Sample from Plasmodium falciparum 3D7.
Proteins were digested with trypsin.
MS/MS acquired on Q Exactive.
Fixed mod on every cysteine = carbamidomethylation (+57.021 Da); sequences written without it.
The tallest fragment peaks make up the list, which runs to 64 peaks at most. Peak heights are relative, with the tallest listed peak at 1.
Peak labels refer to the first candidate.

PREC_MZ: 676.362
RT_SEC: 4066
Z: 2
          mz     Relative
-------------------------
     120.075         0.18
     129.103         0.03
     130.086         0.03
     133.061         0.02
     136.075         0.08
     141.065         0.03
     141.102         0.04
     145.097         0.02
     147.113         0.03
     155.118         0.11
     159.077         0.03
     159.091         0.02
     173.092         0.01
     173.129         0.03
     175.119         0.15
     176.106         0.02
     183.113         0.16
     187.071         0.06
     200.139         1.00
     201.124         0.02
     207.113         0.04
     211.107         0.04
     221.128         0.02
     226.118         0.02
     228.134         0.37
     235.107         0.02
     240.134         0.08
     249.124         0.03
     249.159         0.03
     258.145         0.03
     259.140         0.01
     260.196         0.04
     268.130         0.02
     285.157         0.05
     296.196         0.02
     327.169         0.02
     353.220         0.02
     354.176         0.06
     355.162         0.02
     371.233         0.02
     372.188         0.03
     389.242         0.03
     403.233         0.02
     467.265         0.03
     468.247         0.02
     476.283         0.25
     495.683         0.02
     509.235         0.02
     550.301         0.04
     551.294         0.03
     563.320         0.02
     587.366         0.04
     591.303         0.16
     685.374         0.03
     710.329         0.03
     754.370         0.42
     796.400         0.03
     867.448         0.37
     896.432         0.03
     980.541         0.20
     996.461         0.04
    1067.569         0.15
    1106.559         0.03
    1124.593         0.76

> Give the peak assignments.
175.119 = y(1); 476.283 = y(4); 591.303 = y(5); 754.370 = y(6); 980.541 = y(8); 1067.569 = y(9); 1124.593 = y(10); 228.134 = b(2); 285.157 = b(3); 372.188 = b(4); 259.140 = y(2)-NH3; 211.107 = b(2)-NH3; 268.130 = b(3)-NH3; 354.176 = b(4)-H2O; 355.162 = b(4)-NH3; 467.265 = b(5)-H2O; 468.247 = b(5)-NH3; 200.139 = a(2); 173.129 = internal SL-CO; 183.113 = internal SL-H2O; 201.124 = internal SL; 240.134 = internal IGS-H2O; 258.145 = internal IGS; 136.075 = imm. Y

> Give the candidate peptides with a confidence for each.
1. NIGSLLYDTVTR, 99%